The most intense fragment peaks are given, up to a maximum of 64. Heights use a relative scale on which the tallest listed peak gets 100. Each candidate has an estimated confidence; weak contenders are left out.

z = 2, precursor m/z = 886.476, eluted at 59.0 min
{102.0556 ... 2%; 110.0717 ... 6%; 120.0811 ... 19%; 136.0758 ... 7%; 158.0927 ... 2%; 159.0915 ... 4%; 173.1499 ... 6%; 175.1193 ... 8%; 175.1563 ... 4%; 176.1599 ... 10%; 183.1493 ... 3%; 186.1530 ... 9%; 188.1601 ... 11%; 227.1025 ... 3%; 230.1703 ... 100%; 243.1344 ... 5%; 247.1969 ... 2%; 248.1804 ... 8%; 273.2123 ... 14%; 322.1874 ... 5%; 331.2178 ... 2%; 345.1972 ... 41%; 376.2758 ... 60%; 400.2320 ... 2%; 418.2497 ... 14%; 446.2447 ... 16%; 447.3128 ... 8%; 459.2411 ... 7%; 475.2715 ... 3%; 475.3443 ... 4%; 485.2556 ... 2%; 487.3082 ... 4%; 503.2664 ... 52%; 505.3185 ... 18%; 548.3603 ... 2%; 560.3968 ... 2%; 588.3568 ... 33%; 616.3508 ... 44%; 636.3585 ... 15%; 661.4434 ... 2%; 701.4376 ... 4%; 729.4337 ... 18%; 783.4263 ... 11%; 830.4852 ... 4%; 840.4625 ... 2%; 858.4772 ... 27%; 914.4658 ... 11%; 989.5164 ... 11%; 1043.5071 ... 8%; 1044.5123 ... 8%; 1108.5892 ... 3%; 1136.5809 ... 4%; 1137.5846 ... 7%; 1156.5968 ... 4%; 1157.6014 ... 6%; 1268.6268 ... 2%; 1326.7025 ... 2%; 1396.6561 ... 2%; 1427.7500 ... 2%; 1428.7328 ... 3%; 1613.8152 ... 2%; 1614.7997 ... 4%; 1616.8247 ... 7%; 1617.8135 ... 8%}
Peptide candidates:
* [TMT6plex]-N[Deamidated]TGIIEMFMEK[TMT6plex] (0.99)
PTMs: a TMT 6/10/11-plex tag on the N-terminus, deamidation on N1 and a TMT 6/10/11-plex tag on K11
Species: Mus musculus
Precursor neutral mass: 1770.937 Da
Order taken from the database: none
Annotated peaks:
376.2758 y(1)
505.3185 y(2)
636.3585 y(3)
783.4263 y(4)
914.4658 y(5)
1043.5071 y(6)
1156.5968 y(7)
1326.7025 y(9)
1427.7500 y(10)
345.1972 b(1)
446.2447 b(2)
503.2664 b(3)
616.3508 b(4)
729.4337 b(5)
858.4772 b(6)
989.5164 b(7)
1136.5809 b(8)
487.3082 y(2)-H2O
485.2556 b(3)-H2O
840.4625 b(6)-H2O
418.2497 a(2)
475.2715 a(3)
588.3568 a(4)
701.4376 a(5)
830.4852 a(6)
1108.5892 a(8)
243.1344 internal IE
102.0556 immonium E
120.0811 immonium F
230.1703 tag ion
1044.5123 y(6) M+1

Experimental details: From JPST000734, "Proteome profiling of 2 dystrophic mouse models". Sample species: Mus musculus. Conditions of this sample: strain: C57BL/6 background; material: tibialis anterior muscle; health: mixed: healthy and Duchenne muscular dystrophy models; time: 80 weeks of age; multiplexed genotypes: wild type, mdx, mdx52 (3 mice each); fraction: IEF fraction 24. Proteolysis: trypsin. Measured on Q Exactive (HCD).